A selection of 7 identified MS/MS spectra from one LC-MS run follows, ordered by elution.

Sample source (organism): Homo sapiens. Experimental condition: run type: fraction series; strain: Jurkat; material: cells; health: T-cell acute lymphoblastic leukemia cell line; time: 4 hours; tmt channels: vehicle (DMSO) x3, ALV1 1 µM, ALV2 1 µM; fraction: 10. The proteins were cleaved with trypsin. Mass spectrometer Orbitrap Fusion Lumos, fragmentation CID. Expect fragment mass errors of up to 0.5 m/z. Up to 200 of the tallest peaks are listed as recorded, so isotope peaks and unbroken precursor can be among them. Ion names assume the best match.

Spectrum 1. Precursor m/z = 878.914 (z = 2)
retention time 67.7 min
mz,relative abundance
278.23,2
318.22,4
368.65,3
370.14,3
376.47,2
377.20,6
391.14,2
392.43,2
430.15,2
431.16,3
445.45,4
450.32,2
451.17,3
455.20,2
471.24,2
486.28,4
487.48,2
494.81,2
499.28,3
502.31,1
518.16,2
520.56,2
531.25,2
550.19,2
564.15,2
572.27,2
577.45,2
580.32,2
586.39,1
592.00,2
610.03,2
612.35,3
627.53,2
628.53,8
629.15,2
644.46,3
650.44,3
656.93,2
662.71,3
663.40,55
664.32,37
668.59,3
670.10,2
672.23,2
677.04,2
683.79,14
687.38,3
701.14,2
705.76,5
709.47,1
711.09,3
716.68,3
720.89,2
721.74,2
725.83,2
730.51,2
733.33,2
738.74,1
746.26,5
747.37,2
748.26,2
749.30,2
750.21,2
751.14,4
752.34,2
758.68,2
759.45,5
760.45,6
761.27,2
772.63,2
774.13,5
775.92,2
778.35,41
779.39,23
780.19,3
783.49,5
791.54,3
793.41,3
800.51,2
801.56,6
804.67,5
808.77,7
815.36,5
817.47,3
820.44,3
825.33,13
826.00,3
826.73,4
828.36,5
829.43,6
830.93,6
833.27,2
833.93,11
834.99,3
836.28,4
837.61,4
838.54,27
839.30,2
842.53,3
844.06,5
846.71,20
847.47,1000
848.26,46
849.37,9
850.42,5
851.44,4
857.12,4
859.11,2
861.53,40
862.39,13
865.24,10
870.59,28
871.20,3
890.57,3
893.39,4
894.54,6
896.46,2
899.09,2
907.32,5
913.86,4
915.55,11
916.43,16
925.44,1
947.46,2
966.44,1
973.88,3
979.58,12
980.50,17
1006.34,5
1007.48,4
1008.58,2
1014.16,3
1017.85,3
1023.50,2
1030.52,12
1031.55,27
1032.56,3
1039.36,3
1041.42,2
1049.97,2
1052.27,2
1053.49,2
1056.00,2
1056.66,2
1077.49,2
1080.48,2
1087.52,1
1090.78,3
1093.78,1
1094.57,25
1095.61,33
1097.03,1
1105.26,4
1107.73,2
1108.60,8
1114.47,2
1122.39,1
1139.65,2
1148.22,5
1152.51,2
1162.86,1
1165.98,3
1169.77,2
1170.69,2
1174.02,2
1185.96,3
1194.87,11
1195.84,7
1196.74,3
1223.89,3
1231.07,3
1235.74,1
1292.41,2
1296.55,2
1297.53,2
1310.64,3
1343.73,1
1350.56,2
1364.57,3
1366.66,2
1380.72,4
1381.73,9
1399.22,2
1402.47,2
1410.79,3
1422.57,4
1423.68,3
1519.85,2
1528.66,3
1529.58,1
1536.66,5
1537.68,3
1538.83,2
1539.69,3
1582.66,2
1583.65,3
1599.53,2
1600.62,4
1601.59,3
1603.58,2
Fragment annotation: 663.40 y5, 778.35 y6, 1094.57 b7, 847.47 b5-NH3, 779.39 y6 13C
ID: (tmt)-M(ox)WSTIDDSQIC(cam)R
Match probability: 0.90
Modified residues: a TMT 6/10/11-plex tag on the N-terminus, oxidation on M1 and carbamidomethylation on C11; Formula: C70[13C]4H118N19[15N]O25S2

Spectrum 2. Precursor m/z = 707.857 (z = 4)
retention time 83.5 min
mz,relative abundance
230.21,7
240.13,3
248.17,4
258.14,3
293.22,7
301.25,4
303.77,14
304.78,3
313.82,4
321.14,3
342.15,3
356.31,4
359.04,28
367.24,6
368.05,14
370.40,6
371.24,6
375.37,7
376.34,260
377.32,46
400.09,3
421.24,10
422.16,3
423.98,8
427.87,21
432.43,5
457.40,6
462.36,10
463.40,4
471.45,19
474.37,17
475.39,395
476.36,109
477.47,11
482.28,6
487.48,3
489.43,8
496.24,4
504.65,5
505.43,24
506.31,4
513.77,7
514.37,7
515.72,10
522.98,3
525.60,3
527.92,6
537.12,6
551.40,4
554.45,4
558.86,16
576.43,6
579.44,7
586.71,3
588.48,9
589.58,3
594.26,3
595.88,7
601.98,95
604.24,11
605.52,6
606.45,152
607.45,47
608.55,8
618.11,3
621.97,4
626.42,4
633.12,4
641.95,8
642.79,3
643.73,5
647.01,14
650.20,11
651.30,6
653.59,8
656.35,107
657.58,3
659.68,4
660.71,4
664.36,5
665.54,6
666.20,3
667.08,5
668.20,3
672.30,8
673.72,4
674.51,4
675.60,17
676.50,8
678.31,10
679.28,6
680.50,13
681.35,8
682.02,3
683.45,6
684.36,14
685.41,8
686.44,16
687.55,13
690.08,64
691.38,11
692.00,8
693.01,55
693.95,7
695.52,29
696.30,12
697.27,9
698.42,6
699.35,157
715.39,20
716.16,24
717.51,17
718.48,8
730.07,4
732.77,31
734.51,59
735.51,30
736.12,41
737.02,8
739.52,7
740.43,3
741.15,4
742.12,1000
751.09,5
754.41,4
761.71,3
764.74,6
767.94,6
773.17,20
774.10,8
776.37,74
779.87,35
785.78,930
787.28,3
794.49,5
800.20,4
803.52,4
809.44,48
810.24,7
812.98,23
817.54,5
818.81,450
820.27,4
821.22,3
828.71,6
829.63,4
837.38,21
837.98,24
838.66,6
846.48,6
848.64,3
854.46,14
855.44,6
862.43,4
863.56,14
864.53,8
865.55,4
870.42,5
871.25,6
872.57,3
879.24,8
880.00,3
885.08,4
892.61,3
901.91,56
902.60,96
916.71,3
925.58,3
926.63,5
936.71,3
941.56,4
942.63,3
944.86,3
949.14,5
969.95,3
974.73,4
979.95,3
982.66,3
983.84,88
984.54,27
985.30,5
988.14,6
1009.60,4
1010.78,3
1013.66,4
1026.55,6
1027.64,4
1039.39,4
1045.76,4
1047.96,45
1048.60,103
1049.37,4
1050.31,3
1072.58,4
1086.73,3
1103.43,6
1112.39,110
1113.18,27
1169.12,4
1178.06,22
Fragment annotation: 376.34 y1, 475.39 y2, 606.45 y3, 734.51 y4, 427.87 b6 2+, 901.91 b12 2+, 601.98 b12 3+, 983.84 b13 2+, 656.35 b13 3+, 1047.96 b14 2+, 699.35 b14 3+, 1112.39 b15 2+, 742.12 b15 3+, 785.78 b16 3+, 818.81 b17 3+, 377.32 y1 13C, 476.36 y2 13C, 607.45 y3 13C, 735.51 y4 13C
ID: (tmt)-HDSGLDSMK(tmt)DEEYEQMVK(tmt)
Match probability: 0.99
Modified residues: a TMT 6/10/11-plex tag on the N-terminus, a TMT 6/10/11-plex tag on K9 and a TMT 6/10/11-plex tag on K18; Formula: C112[13C]12H197N26[15N]3O41S2

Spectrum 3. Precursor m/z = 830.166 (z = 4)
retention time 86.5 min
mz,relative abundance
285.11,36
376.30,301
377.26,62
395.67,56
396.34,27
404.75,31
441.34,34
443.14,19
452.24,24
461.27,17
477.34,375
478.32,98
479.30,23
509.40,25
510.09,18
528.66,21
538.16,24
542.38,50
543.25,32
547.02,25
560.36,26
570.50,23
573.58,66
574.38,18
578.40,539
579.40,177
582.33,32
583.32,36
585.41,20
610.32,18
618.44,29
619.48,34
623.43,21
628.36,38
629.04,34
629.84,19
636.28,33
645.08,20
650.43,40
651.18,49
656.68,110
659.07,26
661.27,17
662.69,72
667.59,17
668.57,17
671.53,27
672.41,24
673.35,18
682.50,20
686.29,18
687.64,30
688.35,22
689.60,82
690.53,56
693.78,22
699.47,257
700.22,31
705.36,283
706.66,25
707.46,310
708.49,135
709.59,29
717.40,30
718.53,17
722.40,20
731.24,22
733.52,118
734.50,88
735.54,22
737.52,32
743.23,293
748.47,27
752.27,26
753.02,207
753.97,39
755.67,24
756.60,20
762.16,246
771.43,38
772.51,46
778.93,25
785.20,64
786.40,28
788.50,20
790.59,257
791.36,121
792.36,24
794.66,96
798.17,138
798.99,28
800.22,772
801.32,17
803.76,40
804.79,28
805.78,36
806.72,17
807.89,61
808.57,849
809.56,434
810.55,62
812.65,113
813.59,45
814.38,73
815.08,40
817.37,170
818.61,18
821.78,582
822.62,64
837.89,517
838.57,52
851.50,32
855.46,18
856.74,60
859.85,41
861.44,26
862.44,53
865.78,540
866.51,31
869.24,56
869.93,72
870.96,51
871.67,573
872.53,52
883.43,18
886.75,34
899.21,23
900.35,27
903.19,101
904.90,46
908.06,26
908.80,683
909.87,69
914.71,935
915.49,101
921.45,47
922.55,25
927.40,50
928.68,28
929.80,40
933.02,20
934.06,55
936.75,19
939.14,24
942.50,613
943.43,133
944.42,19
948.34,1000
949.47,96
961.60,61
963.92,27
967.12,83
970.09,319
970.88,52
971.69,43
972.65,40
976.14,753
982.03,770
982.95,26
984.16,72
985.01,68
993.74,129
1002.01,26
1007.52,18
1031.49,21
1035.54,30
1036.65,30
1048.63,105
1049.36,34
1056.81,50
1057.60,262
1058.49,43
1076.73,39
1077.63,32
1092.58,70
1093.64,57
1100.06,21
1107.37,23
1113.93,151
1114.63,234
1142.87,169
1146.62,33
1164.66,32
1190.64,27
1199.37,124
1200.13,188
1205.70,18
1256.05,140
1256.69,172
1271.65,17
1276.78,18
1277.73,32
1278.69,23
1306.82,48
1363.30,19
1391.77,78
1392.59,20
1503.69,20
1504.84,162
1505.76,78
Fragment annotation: 376.30 y1, 477.34 y2, 578.40 y3, 707.46 y4, 808.57 y5, 1035.54 y7, 1092.58 y8, 812.65 y19 3+, 623.43 b3, 942.50 b13 2+, 705.36 b15 3+, 1113.93 b16 2+, 1199.37 b18 2+, 1256.05 b19 2+, 560.36 y3-H2O, 377.26 y1 13C, 478.32 y2 13C, 579.40 y3 13C, 708.49 y4 13C, 809.56 y5 13C, 1093.64 y8 13C
ID: (tmt)-QQHEMC(cam)LNHSNQFTQLGNITETTK(tmt)
Match probability: 0.99
Modified residues: a TMT 6/10/11-plex tag on the N-terminus, carbamidomethylation on C6 and a TMT 6/10/11-plex tag on K24; Formula: C134[13C]8H227N39[15N]2O46S2

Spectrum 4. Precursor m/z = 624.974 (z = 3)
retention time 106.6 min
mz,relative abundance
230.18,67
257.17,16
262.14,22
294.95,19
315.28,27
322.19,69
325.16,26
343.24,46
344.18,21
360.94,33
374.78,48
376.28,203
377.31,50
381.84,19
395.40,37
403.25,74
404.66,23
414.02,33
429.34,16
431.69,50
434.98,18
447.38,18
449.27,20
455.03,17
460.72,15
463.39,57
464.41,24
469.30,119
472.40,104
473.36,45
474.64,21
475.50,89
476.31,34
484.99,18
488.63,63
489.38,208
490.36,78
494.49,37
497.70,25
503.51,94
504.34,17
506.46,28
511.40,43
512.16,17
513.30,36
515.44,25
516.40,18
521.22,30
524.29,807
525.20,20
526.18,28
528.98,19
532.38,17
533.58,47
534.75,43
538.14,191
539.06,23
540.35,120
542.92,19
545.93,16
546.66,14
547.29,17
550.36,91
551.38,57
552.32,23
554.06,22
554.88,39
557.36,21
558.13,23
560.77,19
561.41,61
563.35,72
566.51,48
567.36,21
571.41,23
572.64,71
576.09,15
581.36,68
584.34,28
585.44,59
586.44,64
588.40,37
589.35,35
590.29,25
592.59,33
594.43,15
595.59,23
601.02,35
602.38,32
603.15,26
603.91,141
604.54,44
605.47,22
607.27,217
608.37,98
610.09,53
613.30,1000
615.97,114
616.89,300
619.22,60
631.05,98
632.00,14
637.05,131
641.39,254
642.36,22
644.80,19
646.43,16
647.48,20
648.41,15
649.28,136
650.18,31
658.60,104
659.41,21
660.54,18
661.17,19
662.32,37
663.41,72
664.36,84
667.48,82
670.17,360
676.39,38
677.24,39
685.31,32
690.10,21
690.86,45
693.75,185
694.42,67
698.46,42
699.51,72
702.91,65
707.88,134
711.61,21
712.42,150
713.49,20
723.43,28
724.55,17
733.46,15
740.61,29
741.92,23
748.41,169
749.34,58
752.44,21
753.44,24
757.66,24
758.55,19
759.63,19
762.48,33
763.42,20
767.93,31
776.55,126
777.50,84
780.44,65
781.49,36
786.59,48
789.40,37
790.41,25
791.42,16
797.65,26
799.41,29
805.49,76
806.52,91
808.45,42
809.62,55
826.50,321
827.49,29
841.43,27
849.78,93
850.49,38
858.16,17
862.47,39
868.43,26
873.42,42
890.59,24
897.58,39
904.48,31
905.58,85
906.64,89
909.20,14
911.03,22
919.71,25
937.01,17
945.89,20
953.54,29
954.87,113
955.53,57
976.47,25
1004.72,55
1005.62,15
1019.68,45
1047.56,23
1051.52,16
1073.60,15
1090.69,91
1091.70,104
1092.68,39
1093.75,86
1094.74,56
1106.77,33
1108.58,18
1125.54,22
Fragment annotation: 322.19 y2, 469.30 y3, 540.35 y4, 641.39 y5, 712.42 y6, 826.50 y7, 897.58 y8, 1125.54 y11, 613.30 y12 2+, 521.22 b2, 649.28 b3, 748.41 b4, 805.49 b5, 862.47 b6, 976.47 b7, 1047.56 b8, 524.29 b8 2+, 616.89 b10 2+, 667.48 b11 2+, 776.55 b13 2+, 603.91 y12-H2O 2+, 642.36 y5 13C, 650.18 b3 13C, 713.49 y6 13C, 749.34 b4 13C, 827.49 y7 13C
ID: (tmt)-C(cam)MQVGGNANATAFFR
Match probability: 0.99
Modified residues: a TMT 6/10/11-plex tag on the N-terminus and carbamidomethylation on C1; Formula: C77[13C]4H126N23[15N]O23S2

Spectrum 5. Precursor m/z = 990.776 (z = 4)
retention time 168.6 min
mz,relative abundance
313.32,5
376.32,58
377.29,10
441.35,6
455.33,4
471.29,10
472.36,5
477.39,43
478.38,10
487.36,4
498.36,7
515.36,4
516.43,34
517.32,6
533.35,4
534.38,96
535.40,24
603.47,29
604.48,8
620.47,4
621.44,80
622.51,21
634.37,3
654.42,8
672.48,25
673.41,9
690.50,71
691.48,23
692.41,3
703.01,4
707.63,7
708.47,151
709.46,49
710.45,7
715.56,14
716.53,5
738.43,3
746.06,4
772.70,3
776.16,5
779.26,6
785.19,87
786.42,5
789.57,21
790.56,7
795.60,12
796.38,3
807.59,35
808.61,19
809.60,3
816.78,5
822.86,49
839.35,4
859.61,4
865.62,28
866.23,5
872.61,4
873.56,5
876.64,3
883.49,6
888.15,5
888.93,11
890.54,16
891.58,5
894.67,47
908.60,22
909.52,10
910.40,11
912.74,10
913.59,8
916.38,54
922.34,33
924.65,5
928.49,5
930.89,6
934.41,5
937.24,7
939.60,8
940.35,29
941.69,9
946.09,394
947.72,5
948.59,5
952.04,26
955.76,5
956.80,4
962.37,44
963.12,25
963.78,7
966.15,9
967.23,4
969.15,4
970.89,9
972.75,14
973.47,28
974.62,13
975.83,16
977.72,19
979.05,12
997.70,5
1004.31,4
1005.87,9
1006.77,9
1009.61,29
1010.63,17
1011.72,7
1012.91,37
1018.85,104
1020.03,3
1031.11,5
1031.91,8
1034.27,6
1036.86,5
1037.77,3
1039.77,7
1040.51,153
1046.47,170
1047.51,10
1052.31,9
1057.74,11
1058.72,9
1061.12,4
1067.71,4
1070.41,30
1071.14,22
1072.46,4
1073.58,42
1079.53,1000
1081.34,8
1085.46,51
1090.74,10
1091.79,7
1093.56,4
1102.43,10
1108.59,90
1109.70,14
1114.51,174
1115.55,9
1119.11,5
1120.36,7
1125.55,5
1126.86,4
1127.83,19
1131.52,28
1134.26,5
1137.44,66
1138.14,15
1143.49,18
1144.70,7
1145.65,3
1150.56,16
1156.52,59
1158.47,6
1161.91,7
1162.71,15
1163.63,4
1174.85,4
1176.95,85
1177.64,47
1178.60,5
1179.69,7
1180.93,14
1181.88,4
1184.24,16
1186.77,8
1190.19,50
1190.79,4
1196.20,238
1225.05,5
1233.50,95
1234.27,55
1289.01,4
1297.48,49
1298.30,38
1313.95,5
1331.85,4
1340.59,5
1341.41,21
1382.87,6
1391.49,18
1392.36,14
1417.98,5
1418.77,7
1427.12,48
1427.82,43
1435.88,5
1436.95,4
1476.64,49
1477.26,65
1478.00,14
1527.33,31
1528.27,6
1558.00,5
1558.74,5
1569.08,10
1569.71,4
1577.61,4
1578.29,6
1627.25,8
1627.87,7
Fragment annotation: 376.32 y1, 477.39 y2, 534.38 y3, 621.44 y4, 708.47 y5, 807.59 y6, 908.60 y7, 1009.61 y8, 1108.59 y9, 1176.95 b20 2+, 1233.50 b21 2+, 516.43 y3-H2O, 603.47 y4-H2O, 690.50 y5-H2O, 789.57 y6-H2O, 1040.51 b8-NH3, 377.29 y1 13C, 478.38 y2 13C, 517.32 y3-H2O 13C, 535.40 y3 13C, 604.48 y4-H2O 13C, 622.51 y4 13C, 709.46 y5 13C, 790.56 y6-H2O 13C, 808.61 y6 13C, 909.52 y7 13C, 1010.63 y8 13C, 1109.70 y9 13C
ID: (tmt)-QIPFPSGTPLHANSM(ox)VSENVIQSTAVTTVSSGTK(tmt)
Match probability: 0.99
Modified residues: a TMT 6/10/11-plex tag on the N-terminus, oxidation on M15 and a TMT 6/10/11-plex tag on K34; Formula: C166[13C]8H285N43[15N]2O57S

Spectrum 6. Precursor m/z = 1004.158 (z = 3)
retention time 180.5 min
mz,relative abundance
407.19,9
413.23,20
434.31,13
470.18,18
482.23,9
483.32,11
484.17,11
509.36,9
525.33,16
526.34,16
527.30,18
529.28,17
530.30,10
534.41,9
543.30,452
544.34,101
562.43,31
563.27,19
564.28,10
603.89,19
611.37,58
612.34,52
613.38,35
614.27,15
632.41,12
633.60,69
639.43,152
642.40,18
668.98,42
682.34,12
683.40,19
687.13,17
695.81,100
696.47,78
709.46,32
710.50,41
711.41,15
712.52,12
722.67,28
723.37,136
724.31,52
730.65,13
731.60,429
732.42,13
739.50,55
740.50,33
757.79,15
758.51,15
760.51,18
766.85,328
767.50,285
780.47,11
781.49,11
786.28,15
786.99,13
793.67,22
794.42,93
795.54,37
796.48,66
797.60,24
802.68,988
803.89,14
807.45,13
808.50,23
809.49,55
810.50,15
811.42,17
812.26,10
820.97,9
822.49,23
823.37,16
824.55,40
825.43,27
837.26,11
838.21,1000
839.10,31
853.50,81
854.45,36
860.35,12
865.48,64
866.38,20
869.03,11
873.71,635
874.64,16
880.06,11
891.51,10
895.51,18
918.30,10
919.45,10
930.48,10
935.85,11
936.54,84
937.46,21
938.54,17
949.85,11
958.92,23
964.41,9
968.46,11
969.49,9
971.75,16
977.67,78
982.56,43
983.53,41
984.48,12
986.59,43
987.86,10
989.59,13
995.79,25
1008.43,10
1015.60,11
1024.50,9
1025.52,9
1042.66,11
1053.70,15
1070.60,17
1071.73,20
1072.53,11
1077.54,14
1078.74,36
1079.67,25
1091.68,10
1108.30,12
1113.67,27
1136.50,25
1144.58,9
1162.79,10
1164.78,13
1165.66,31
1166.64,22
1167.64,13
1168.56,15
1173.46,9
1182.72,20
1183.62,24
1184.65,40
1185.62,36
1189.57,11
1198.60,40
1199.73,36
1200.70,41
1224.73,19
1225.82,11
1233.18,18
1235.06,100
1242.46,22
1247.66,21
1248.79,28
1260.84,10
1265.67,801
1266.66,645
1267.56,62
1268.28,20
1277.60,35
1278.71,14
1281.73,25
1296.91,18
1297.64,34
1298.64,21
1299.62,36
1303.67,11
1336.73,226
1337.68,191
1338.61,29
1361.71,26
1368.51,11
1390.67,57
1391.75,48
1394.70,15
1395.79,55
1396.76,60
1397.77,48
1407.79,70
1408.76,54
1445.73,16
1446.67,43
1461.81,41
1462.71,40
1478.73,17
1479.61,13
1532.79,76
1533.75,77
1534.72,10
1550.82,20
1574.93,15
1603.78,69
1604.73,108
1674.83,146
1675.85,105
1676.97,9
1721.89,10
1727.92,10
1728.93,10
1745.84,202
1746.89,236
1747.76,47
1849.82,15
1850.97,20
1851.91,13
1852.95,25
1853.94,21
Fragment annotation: 543.30 y5, 739.50 y7, 796.48 y8, 853.50 y9, 982.56 y10, 1265.67 y12, 1336.73 y13, 1407.79 y14, 1183.62 y24 2+, 1277.60 b11, 639.43 b11 2+, 1390.67 b12, 1461.81 b13, 1532.79 b14, 766.85 b14 2+, 1603.78 b15, 802.68 b15 2+, 1674.83 b16, 838.21 b16 2+, 1745.84 b17, 873.71 b17 2+, 1235.06 b24 2+, 1247.66 y12-H2O, 731.60 b13 2+ or y15-NH3 2+, 544.34 y5 13C, 740.50 y7 13C, 797.60 y8 13C, 854.45 y9 13C, 1266.66 y12 13C, 1278.71 b11 13C, 1337.68 y13 13C, 1391.75 b12 13C, 1408.76 y14 13C, 1462.71 b13 13C, 1533.75 b14 13C, 1675.85 b16 13C, 1746.89 b17 13C
ID: (tmt)-AASGEDSTEEALAAAAAPWEGGPVPGVDR
Match probability: 0.99
Modified residues: a TMT 6/10/11-plex tag on the N-terminus; Formula: C126[13C]4H201N34[15N]O47

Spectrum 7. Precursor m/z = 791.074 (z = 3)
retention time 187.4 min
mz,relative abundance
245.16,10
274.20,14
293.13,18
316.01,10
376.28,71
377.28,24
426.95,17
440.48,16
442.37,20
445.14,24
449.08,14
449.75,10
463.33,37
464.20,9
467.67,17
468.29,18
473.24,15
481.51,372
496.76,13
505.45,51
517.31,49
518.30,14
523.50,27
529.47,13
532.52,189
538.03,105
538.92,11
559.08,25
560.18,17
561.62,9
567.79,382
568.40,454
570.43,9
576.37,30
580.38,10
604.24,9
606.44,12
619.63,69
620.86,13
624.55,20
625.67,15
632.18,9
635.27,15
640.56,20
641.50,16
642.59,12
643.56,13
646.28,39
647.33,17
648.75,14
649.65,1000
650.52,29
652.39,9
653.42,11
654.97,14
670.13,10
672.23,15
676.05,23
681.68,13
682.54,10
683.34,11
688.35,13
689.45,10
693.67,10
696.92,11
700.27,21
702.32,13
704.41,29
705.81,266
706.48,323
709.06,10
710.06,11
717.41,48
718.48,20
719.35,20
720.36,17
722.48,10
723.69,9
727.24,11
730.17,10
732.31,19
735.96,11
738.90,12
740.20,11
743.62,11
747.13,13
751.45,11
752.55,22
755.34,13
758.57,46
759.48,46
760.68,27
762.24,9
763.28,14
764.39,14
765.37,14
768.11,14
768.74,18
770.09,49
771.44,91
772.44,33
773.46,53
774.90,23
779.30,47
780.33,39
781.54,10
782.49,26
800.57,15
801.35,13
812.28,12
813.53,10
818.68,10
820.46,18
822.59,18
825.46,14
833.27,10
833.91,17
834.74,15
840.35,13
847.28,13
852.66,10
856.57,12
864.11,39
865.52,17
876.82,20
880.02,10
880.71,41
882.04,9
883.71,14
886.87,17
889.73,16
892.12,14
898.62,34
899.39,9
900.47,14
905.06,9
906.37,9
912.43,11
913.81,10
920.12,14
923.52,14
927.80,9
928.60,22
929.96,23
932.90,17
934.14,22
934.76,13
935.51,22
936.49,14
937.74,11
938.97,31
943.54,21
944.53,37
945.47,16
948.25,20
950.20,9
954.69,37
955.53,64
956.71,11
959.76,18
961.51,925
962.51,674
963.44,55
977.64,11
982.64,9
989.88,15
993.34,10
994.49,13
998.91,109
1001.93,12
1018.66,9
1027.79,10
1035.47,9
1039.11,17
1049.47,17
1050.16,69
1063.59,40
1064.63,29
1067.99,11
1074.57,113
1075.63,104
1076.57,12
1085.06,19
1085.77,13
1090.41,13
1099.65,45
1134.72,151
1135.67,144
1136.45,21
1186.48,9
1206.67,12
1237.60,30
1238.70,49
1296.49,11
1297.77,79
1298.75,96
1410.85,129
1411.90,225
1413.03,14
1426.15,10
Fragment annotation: 517.31 y4, 717.41 y6, 961.51 y8, 481.51 y8 2+, 1074.57 y9, 538.03 y9 2+, 1237.60 y10, 442.37 b2, 771.44 b5, 1063.59 b7, 532.52 b7 2+, 1134.72 b8, 567.79 b8 2+, 1297.77 b9, 649.65 b9 2+, 1410.85 b10, 705.81 b10 2+, 943.54 y8-H2O, 944.53 y8-NH3, 518.30 y4 13C, 718.48 y6 13C, 772.44 b5 13C, 945.47 y8-NH3 13C, 962.51 y8 13C, 1064.63 b7 13C
ID: (tmt)-VISLEYEAYLPM(ox)AENEVR
Match probability: 0.99
Modified residues: a TMT 6/10/11-plex tag on the N-terminus and oxidation on M12; Formula: C103[13C]4H168N23[15N]O34S